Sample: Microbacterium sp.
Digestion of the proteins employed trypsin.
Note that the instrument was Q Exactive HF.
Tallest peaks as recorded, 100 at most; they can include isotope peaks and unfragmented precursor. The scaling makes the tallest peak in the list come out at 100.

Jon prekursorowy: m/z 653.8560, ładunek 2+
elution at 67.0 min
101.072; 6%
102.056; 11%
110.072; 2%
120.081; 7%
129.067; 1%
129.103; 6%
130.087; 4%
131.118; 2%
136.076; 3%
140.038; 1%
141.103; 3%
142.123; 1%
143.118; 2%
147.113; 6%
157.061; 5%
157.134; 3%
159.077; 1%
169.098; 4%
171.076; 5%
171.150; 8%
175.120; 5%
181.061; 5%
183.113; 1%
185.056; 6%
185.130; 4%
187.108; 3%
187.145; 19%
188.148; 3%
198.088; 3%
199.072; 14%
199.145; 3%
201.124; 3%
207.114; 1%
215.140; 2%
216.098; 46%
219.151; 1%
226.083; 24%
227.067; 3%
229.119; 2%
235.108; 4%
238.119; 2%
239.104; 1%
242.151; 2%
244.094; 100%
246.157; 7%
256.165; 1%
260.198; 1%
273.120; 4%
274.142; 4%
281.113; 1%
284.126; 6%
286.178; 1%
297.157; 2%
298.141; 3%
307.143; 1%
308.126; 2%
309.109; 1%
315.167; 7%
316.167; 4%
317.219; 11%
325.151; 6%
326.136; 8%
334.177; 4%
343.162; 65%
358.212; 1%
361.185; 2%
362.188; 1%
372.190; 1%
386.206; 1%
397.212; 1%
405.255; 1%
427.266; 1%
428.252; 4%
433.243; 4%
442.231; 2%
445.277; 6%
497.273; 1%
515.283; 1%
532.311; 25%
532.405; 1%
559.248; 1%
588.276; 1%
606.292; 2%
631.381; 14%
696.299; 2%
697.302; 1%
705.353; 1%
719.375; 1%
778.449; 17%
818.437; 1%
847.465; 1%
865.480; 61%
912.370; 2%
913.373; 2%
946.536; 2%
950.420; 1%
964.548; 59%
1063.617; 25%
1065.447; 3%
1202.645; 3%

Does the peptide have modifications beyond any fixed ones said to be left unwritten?
None.

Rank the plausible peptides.
NEVVSFVSQGLK
Match confidence: 0.99

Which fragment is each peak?
| m/z | ion |
|---|---|
| 101.072 | imm(Q) |
| 102.056 | imm(E) |
| 120.081 | imm(F) |
| 129.103 | y1-H2O |
| 130.087 | y1-NH3 |
| 147.113 | y1 |
| 169.098 | VS-H2O internal |
| 171.150 | VV-CO internal |
| 187.108 | VS internal |
| 199.145 | VV internal |
| 201.124 | EV-CO internal |
| 207.114 | SF-CO internal |
| 216.098 | a2 |
| 226.083 | b2-H2O |
| 227.067 | b2-NH3 |
| 229.119 | EV internal |
| 235.108 | SF internal |
| 244.094 | b2 |
| 260.198 | y2 |
| 273.120 | SQG internal |
| 286.178 | VVS internal |
| 315.167 | a3 |
| 316.167 | VSF-H2O internal |
| 317.219 | y3 |
| 325.151 | b3-H2O |
| 326.136 | b3-NH3 |
| 334.177 | VSF internal |
| 343.162 | b3 |
| 372.190 | VSQG internal |
| 386.206 | SQGL internal |
| 427.266 | y4-H2O |
| 428.252 | y4-NH3 |
| 433.243 | y8 2+ |
| 442.231 | b4 |
| 445.277 | y4 |
| 515.283 | y5-NH3 |
| 532.311 | y5 |
| 631.381 | y6 |
| 778.449 | y7 |
| 847.465 | y8-H2O |
| 865.480 | y8 |
| 946.536 | y9-H2O |
| 964.548 | y9 |
| 1063.617 | y10 |

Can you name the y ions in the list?
y1, y2, y3, y4, y5, y6, y7, y8, y9 and y10.

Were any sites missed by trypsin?
None were missed.